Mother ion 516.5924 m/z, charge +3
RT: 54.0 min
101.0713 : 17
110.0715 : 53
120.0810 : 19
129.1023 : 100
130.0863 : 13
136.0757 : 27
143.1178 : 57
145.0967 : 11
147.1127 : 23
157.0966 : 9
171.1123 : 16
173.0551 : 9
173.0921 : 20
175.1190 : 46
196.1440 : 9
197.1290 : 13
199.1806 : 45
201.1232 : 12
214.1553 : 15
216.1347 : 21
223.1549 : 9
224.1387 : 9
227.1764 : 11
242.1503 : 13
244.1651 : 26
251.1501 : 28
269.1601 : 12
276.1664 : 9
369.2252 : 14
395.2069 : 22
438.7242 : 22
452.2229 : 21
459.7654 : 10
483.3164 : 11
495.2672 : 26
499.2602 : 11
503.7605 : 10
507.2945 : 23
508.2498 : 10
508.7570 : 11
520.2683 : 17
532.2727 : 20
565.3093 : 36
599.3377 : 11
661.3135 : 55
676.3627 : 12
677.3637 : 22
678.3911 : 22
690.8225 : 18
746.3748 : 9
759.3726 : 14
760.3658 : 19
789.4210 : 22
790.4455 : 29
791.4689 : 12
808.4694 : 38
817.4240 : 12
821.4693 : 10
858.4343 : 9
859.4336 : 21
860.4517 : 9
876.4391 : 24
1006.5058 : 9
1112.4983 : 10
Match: DGQAAVFGHDFQKK [0.60]
Peak identities:
101.0713 → Q immonium
110.0715 → H immonium
120.0810 → F immonium
129.1023 → y1-H2O
130.0863 → y1-NH3
147.1127 → y1
173.0551 → b2
503.7605 → y8++
859.4336 → y7
1006.5058 → y8

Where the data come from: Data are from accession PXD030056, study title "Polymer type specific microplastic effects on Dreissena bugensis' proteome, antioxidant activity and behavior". The sample was obtained from Dreissena rostriformis bugensis. The sample: material: digestive gland. Proteins were digested with trypsin. The peptides were measured on Q Exactive HF-X.